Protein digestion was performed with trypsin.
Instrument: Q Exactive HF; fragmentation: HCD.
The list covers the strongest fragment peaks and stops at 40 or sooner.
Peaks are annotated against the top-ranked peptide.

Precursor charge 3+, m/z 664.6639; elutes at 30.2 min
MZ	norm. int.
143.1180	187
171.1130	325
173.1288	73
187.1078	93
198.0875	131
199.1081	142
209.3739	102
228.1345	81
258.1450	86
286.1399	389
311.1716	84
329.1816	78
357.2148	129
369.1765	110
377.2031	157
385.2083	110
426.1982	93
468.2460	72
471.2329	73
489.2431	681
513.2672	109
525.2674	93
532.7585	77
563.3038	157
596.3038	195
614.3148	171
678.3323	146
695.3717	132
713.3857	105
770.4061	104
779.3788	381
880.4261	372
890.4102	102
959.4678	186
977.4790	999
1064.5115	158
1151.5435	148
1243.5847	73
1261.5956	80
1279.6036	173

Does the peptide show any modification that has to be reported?
Nope.

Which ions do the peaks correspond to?
377.2031: y3 | 563.3038: y5 | 678.3323: y6 | 779.3788: y7 | 880.4261: y8 | 977.4790: y9 | 489.2431: y9 2+ | 1064.5115: y10 | 532.7585: y10 2+ | 1151.5435: y11 | 1279.6036: y13 | 171.1130: b2 | 286.1399: b3 | 385.2083: b4 | 513.2672: b5 | 614.3148: b6 | 713.3857: b7 | 770.4061: b8 | 959.4678: y9-H2O | 1261.5956: y13-H2O | 596.3038: b6-H2O | 695.3717: b7-H2O | 143.1180: a2 | 258.1450: a3 | 357.2148: a4 | 187.1078: int(SV) | 199.1081: int(PT) | 228.1345: int(VQ) | 311.1716: int(VQT-H2O) | 329.1816: int(VQT)

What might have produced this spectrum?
{"VADVQTVGASSPTTDSVTEK": "99%"}

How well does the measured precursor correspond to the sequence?
That is an error of +0.2 ppm, since the calculated m/z is 664.6638.

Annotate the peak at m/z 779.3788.
m/z: 779.3788 | Ion: y7 | Description: the last 7 residues (TDSVTEK), charge 1+